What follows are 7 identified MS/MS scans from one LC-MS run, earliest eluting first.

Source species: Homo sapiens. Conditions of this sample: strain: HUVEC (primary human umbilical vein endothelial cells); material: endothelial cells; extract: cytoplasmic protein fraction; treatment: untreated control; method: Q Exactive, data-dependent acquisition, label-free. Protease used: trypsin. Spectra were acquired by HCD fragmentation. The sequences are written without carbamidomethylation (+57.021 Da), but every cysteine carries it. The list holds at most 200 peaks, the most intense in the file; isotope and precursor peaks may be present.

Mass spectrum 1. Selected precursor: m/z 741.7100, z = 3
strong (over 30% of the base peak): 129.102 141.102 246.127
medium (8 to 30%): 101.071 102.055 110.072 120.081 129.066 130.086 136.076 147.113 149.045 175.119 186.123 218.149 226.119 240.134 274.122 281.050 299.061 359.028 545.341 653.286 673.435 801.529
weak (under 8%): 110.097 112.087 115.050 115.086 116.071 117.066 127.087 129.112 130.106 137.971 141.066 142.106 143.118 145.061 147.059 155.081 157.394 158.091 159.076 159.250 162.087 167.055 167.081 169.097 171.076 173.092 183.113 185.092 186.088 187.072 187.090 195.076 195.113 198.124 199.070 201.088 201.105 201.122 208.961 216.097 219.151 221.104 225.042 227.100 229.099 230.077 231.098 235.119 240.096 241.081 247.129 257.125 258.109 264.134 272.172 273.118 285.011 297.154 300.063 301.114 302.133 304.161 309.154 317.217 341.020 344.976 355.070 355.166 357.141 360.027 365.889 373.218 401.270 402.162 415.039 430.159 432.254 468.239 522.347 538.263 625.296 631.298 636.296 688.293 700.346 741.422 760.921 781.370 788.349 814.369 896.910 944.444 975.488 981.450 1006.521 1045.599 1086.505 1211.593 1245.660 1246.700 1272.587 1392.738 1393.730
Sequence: [Carbamyl]-MVNDAEKFAEEDKKLKER - confident, 99%
Mass error: +3.6 ppm | Measured neutral mass: 2222.108 Da | Residues the ladder does not order: M1-V2, N3-E6, A9-E10, E11-D12
Ion assignments:
- 102.055: imm(E)
- 112.087: imm(R-NH3)
- 120.081: imm(F)
- 129.112: imm(R)
- 147.059: a1
- 158.091: y1-NH3
- 175.119: y1
- 246.127: a2
- 247.129: a2 M+1
- 274.122: b2
- 301.114: int(NDA)
- 304.161: y2
- 401.270: y6++
- 430.159: int(NDAE)
- 432.254: y3
- 545.341: y4
- 673.435: y5
- 760.921: y12++
- 801.529: y6
- 975.488: y16++
- 1045.599: y8
- 1245.660: y10
- 1392.738: y11
- 1393.730: y11 M+1

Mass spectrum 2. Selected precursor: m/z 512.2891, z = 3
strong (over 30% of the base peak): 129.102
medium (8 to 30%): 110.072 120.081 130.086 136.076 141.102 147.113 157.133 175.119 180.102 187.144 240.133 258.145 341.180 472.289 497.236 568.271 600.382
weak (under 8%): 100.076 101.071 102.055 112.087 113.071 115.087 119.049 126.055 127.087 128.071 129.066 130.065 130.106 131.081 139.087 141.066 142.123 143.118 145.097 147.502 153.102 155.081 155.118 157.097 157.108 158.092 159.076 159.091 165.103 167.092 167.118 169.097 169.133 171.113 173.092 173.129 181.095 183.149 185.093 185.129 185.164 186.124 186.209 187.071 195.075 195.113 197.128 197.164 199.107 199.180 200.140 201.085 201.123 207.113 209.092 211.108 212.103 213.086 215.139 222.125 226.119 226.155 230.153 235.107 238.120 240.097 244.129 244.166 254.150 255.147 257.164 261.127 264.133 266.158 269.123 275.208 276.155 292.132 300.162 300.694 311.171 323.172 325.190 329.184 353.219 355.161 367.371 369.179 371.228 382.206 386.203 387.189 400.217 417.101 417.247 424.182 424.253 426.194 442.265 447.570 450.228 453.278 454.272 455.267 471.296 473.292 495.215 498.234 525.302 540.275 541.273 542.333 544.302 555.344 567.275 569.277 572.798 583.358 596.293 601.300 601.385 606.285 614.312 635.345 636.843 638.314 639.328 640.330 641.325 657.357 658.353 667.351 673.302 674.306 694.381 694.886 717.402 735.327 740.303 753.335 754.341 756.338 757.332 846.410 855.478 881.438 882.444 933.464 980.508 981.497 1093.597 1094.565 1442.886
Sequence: IAEKIVKDAYQEK - confident, 99%
Mass error: +3.4 ppm | Measured neutral mass: 1533.845 Da | Residues the ladder does not order: I1-A2, E3-K4, Y10-Q11
Ion assignments:
- 101.071: imm(Q)
- 102.055: imm(E)
- 129.102: y1-H2O
- 130.065: y2-NH3++
- 130.086: y1-NH3
- 130.106: y1-H2O M+1
- 136.076: imm(Y)
- 147.113: y1
- 157.133: a2
- 167.118: b2-H2O
- 185.129: b2
- 258.145: y2-H2O
- 276.155: y2
- 311.171: int(AEK-H2O)
- 329.184: int(AEK)
- 353.219: int(EKI-H2O)
- 371.228: int(EKI)
- 386.203: y3-H2O
- 387.189: y3-NH3
- 424.253: b4-H2O
- 442.265: b4
- 555.344: b5
- 567.275: y4
- 638.314: y5
- 667.351: y11-NH3++
- 735.327: y6-H2O
- 753.335: y6
- 754.341: y6 M+1
- 881.438: y7
- 882.444: y7 M+1
- 980.508: y8
- 1093.597: y9

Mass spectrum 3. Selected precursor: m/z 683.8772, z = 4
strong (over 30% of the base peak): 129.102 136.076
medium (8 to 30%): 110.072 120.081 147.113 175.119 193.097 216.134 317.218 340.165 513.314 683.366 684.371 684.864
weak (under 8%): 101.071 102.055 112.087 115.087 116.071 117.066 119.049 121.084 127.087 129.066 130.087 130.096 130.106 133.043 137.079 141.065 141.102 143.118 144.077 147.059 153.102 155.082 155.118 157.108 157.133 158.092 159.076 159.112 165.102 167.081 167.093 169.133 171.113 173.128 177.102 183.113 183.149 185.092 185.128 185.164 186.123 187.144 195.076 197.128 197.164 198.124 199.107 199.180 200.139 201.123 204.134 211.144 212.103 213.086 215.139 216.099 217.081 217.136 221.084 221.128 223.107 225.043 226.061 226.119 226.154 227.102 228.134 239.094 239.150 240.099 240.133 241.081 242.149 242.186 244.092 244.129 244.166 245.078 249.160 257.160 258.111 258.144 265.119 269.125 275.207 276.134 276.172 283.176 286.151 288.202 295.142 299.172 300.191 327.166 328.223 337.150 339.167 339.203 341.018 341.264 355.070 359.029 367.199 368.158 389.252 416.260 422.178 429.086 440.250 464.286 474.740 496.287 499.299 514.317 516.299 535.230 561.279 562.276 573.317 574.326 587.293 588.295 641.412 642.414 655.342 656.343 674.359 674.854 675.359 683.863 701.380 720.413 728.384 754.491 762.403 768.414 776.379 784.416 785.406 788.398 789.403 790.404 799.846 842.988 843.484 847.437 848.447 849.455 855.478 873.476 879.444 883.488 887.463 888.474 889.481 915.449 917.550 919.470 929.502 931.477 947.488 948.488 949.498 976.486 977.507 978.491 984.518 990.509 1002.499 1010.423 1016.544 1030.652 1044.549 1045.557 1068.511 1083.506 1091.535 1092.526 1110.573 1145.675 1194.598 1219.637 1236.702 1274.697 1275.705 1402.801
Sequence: VRIM[Oxidation]GPNYTPGKKEDLYLKPIQR - probable, 90%
Mass error: -1.7 ppm | Measured neutral mass: 2731.480 Da | Residues the ladder does not order: V1-M4, P6-N7, P10-K12, I21-Q22
Ion assignments:
- 101.071: imm(Q)
- 102.055: imm(E)
- 112.087: imm(R-NH3)
- 120.081: b2-NH3++
- 136.076: imm(Y)
- 137.079: imm(Y) M+1
- 157.108: y1-H2O
- 158.092: y1-NH3
- 175.119: y1
- 239.150: b2-NH3
- 257.160: y4++
- 269.125: int(GPN)
- 283.176: int(PGK)
- 286.151: y2-NH3
- 339.203: int(PIQ)
- 341.264: a3
- 416.260: y3
- 496.287: y4-NH3
- 513.314: y4
- 514.317: y4 M+1
- 516.299: b4
- 573.317: b5
- 574.326: b5 M+1
- 641.412: y5
- 642.414: y5 M+1
- 655.342: int(PGKKED)
- 720.413: b7-CH4SO
- 754.491: y6
- 784.416: b7
- 785.406: b14-H2O++
- 842.988: y14++
- 843.484: y14++ M+1
- 917.550: y7
- 947.488: b8
- 948.488: b8 M+1
- 949.498: b8 M+2
- 1030.652: y8
- 1110.573: b19++
- 1145.675: y9
- 1274.697: y10
- 1275.705: y10 M+1
- 1402.801: y11

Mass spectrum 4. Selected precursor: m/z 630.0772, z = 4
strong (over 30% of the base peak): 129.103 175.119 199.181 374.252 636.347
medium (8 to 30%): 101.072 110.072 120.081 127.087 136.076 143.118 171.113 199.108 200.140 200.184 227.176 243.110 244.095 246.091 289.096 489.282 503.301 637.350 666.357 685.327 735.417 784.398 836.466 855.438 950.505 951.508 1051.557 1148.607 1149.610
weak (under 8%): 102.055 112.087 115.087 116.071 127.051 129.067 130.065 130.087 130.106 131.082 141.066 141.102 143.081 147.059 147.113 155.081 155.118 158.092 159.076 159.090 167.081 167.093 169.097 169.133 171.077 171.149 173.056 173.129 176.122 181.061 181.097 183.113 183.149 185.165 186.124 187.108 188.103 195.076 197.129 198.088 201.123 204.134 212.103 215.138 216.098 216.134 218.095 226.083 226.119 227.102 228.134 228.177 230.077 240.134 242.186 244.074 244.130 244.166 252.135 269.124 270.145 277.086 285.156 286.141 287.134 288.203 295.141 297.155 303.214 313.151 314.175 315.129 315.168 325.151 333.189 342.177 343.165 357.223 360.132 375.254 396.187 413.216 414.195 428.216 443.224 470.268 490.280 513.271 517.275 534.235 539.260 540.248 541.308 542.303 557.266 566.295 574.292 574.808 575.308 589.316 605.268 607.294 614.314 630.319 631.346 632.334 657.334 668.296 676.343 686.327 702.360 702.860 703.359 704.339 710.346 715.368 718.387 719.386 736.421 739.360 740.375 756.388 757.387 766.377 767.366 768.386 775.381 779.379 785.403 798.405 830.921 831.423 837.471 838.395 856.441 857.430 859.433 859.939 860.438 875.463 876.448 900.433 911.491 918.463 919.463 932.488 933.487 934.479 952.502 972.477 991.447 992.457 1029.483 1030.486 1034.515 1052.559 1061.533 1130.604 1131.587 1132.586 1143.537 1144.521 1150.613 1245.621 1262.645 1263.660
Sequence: [Carbamyl]-LIGDAAKNQVAMNPTNTVFDAKR - confident, 98%
Mass error: -0.3 ppm | Measured neutral mass: 2516.280 Da | Residues the ladder does not order: L1-A5, A6-M12
Ion assignments:
- 101.072: imm(Q)
- 112.087: imm(R-NH3)
- 120.081: imm(F)
- 129.103: a1
- 130.106: a1 M+1
- 158.092: y1-NH3
- 175.119: y1
- 176.122: y1 M+1
- 242.186: a2
- 244.095: int(GDA)
- 286.141: int(IGD)
- 295.141: int(NPT-H2O)
- 297.155: int(NTV-H2O)
- 303.214: y2
- 313.151: int(NPT)
- 315.129: int(GDAA)
- 315.168: int(NTV)
- 342.177: int(NQV)
- 357.223: y3-NH3
- 374.252: y3
- 375.254: y3 M+1
- 413.216: int(NQVA)
- 489.282: y4
- 513.271: b5
- 517.275: y9-H2O++
- 566.295: b6-H2O
- 574.808: y10++
- 575.308: y10++ M+1
- 636.347: y5
- 637.350: y5 M+1
- 676.343: b13-H2O++
- 718.387: y6-NH3
- 719.386: y6-NH3 M+1
- 735.417: y6
- 736.421: y6 M+1
- 784.398: b15++
- 836.466: y7
- 837.471: y7 M+1
- 932.488: y8-H2O
- 933.487: y8-NH3
- 950.505: y8
- 951.508: y8 M+1
- 1034.515: y9-NH3
- 1051.557: y9
- 1052.559: y9 M+1
- 1130.604: y10-H2O
- 1131.587: y10-NH3
- 1132.586: y10-NH3 M+1
- 1148.607: y10
- 1149.610: y10 M+1
- 1150.613: y10 M+2
- 1245.621: y11-NH3
- 1262.645: y11

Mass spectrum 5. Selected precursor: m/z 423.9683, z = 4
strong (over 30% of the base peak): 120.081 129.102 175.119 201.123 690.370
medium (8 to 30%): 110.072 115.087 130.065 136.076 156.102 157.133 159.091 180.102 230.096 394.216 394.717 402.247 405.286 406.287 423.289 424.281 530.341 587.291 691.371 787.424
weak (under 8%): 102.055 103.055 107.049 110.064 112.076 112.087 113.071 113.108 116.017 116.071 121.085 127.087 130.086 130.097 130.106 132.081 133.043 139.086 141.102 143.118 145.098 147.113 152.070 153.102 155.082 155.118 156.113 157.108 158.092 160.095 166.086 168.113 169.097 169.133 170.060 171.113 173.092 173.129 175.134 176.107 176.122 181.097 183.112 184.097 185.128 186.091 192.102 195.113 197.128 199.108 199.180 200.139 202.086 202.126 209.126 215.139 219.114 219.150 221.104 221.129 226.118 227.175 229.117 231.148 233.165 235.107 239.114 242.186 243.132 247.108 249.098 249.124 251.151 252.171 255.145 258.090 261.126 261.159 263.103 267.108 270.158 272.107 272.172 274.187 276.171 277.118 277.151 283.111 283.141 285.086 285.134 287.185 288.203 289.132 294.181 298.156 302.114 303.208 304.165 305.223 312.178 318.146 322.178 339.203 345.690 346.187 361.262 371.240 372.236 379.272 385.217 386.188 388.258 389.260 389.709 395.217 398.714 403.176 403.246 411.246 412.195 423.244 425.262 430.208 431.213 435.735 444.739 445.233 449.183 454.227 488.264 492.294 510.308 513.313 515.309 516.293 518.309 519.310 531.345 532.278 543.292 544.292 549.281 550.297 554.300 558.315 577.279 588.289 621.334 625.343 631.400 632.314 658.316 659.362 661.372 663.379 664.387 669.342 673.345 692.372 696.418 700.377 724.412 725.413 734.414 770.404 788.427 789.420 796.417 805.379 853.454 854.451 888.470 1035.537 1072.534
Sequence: DIKWDFTPCKNLR - confident, 99%
Mass error: -0.7 ppm | Measured neutral mass: 1691.844 Da | Residues the ladder does not order: K3-W4
Ion assignments:
- 112.087: imm(R-NH3)
- 120.081: imm(F)
- 121.085: imm(F) M+1
- 133.043: imm(C(cam))
- 157.108: y1-H2O
- 158.092: y1-NH3
- 159.091: imm(W)
- 160.095: imm(W) M+1
- 171.113: int(TP-CO)
- 175.119: y1
- 176.122: y1 M+1
- 181.097: int(TP-H2O)
- 199.108: int(TP)
- 201.123: a2
- 202.126: a2 M+1
- 221.129: int(FT-CO)
- 229.117: b2
- 230.096: int(PC-CO)
- 235.107: int(DF-CO)
- 242.186: int(IK)
- 249.124: int(FT)
- 258.090: int(PC)
- 263.103: int(DF)
- 288.203: y2
- 289.132: int(CK)
- 302.114: int(WD)
- 339.203: b3-H2O
- 345.690: y5++
- 385.217: y3-NH3
- 386.188: int(PCK)
- 394.216: y6++
- 394.717: y6++ M+1
- 395.217: y6++ M+2
- 402.247: y3
- 403.176: int(CKN)
- 430.208: int(KWD)
- 431.213: int(KWD) M+1
- 435.735: y7-H2O++
- 444.739: y7++
- 449.183: int(WDF)
- 513.313: y4-NH3
- 530.341: y4
- 531.345: y4 M+1
- 543.292: b4
- 544.292: b4 M+1
- 577.279: int(KWDF)
- 658.316: b5
- 673.345: y5-NH3
- 690.370: y5
- 691.371: y5 M+1
- 692.372: y5 M+2
- 770.404: y6-NH3
- 787.424: y6
- 788.427: y6 M+1
- 789.420: y12++
- 888.470: y7
- 1035.537: y8

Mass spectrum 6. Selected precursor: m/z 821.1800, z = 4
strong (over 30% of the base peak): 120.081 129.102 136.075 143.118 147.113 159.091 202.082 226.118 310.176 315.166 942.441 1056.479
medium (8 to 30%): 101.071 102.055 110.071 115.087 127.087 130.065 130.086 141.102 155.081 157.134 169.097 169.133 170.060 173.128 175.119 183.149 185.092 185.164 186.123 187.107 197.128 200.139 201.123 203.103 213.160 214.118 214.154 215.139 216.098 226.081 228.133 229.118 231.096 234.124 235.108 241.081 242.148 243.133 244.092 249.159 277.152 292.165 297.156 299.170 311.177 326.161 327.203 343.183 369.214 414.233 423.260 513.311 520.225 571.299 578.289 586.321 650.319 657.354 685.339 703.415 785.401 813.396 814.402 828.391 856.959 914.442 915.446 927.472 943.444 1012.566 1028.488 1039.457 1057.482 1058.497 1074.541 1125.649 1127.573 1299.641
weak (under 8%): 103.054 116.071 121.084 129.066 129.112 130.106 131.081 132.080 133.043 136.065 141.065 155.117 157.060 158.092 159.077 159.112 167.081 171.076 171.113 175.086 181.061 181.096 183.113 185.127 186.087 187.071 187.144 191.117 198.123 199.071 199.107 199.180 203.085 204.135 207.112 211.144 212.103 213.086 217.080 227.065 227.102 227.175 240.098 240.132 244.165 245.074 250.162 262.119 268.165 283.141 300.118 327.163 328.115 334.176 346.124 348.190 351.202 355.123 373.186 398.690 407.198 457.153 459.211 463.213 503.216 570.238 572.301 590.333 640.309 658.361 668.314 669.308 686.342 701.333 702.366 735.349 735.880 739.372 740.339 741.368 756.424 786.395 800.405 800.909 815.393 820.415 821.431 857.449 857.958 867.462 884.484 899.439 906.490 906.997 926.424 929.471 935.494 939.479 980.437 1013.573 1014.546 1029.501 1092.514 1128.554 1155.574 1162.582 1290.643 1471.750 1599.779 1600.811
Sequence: WRVENQENVSNLVIEDTELKQVAYIYK picked at isotope +1 - probable, 90%
Measured neutral mass: 3280.691 Da (M+1 peak) | Residues the ladder does not order: W1-R2, V3-E4, S10-L12, D16-E18
Ion assignments:
- 101.071: imm(Q)
- 102.055: imm(E)
- 129.102: y1-H2O
- 129.112: imm(R)
- 130.086: y1-NH3
- 136.075: imm(Y)
- 147.113: y1
- 159.091: imm(W)
- 277.152: b4-H2O++
- 292.165: y2-H2O
- 297.156: int(SNL-H2O)
- 299.170: int(QVA)
- 310.176: y2
- 311.177: y2 M+1
- 315.166: int(SNL)
- 326.161: b2-NH3
- 327.163: b2-NH3 M+1
- 327.203: int(NLV)
- 328.115: int(EDT-H2O)
- 334.176: int(VAY)
- 343.183: b2
- 346.124: int(EDT)
- 348.190: int(AYI)
- 398.690: b6-NH3++
- 407.198: b6++
- 414.233: int(VSNL)
- 423.260: y3
- 463.213: b7-NH3++
- 520.225: b8-NH3++
- 571.299: b4
- 572.301: b4 M+1
- 578.289: b9++
- 586.321: y4
- 657.354: y5
- 658.361: y5 M+1
- 668.314: b5-NH3
- 685.339: b5
- 686.342: b5 M+1
- 735.349: b12++
- 735.880: y12++
- 756.424: y6
- 785.401: a6
- 800.405: y13++
- 800.909: y13++ M+1
- 813.396: b6
- 814.402: b6 M+1
- 856.959: y14++
- 867.462: y7-NH3
- 884.484: y7
- 906.490: y15++
- 906.997: y15++ M+1
- 914.442: a7
- 915.446: a7 M+1
- 942.441: b7
- 943.444: b7 M+1
- 1012.566: y8
- 1013.573: y8 M+1
- 1028.488: a8
- 1029.501: a8 M+1
- 1039.457: b8-NH3
- 1056.479: b8
- 1057.482: b8 M+1
- 1125.649: y9

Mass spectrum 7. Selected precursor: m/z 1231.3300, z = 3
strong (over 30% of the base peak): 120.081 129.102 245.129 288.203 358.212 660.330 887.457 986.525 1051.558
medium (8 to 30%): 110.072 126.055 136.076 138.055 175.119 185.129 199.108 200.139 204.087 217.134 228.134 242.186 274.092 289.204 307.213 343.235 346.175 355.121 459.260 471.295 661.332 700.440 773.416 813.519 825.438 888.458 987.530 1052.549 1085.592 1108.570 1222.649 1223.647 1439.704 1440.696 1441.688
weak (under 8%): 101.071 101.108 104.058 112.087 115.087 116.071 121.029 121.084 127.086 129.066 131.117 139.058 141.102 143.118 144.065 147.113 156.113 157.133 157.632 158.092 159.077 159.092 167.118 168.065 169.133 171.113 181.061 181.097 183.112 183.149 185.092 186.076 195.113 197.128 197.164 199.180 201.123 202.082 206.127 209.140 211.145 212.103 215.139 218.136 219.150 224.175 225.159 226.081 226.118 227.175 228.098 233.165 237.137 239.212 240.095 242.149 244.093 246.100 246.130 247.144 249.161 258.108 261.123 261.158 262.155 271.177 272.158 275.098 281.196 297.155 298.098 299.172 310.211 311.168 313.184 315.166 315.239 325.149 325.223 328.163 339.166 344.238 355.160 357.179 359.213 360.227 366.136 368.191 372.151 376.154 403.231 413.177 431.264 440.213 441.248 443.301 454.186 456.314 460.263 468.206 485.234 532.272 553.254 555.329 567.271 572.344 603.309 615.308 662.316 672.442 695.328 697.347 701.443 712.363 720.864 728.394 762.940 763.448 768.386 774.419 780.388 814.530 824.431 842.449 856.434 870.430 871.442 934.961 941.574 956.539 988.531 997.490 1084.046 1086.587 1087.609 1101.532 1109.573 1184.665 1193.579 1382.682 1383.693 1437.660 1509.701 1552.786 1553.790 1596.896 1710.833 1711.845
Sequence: KLTPFIIQENLNLALNSASAIGCHVVNIGAEDLR picked at isotope +1 - probable, 90%
Measured neutral mass: 3690.968 Da (M+1 peak) | Residues the ladder does not order: K1-L2, P4-I6, E9-N10, L11-L13, A14-N16, S17-A20
Ion assignments:
- 101.071: imm(Q)
- 101.108: a1
- 110.072: imm(H)
- 112.087: imm(R-NH3)
- 120.081: imm(F)
- 121.084: imm(F) M+1
- 129.066: int(GA)
- 143.118: int(IG-CO)
- 157.133: int(LA-CO)
- 158.092: y1-NH3
- 159.077: int(SA)
- 171.113: int(IG)
- 175.119: y1
- 181.097: int(TP-H2O)
- 185.129: int(LA)
- 197.128: int(LT-H2O)
- 199.108: int(TP)
- 199.180: int(II-CO)
- 200.139: int(NL-CO)
- 202.082: int(NS)
- 209.140: int(HV-CO)
- 215.139: int(LT)
- 217.134: int(PF-CO)
- 218.136: int(PF-CO) M+1
- 224.175: b2-H2O
- 225.159: b2-NH3
- 226.081: int(EN-H2O)
- 227.175: int(II)
- 228.134: int(NL)
- 233.165: int(FI-CO)
- 237.137: int(HV)
- 240.095: int(QE-H2O)
- 242.149: int(IQ)
- 242.186: b2
- 244.093: int(EN)
- 245.129: int(PF)
- 246.130: int(PF) M+1
- 258.108: int(QE)
- 261.158: int(FI)
- 271.177: y2-NH3
- 272.158: int(SAI)
- 288.203: y2
- 289.204: y2 M+1
- 297.155: int(LNS-H2O)
- 298.098: int(CH)
- 299.172: int(NLA)
- 313.184: int(VVN)
- 315.166: int(LNS)
- 315.239: a3
- 325.223: b3-H2O
- 328.163: int(TPF-H2O)
- 339.166: int(ENL-H2O)
- 343.235: b3
- 344.238: b3 M+1
- 346.175: int(TPF)
- 355.121: int(GCH)
- 357.179: int(ENL)
- 358.212: int(PFI)
- 359.213: int(PFI) M+1
- 372.151: int(QEN)
- 403.231: y3
- 454.186: int(GCHV)
- 459.260: int(LTPF)
- 460.263: int(LTPF) M+1
- 471.295: b8++
- 485.234: int(IQEN)
- 532.272: y4
- 603.309: y5
- 660.330: y6
- 661.332: y6 M+1
- 672.442: a6
- 700.440: b6
- 701.443: b6 M+1
- 728.394: int(PFIIQE)
- 762.940: b13++
- 763.448: b13++ M+1
- 768.386: y14-NH3++
- 773.416: y7
- 774.419: y7 M+1
- 813.519: b7
- 870.430: y8-NH3
- 871.442: y8-NH3 M+1
- 887.457: y8
- 888.458: y8 M+1
- 934.961: y18++
- 941.574: b8
- 986.525: y9
- 987.530: y9 M+1
- 988.531: y9 M+2
- 1084.046: y21++
- 1085.592: y10
- 1086.587: y10 M+1
- 1184.665: b10
- 1222.649: y11
- 1223.647: y11 M+1
- 1382.682: y12
- 1383.693: y12 M+1
- 1439.704: y13
- 1440.696: y13 M+1
- 1441.688: y13 M+2
- 1552.786: y14
- 1553.790: y14 M+1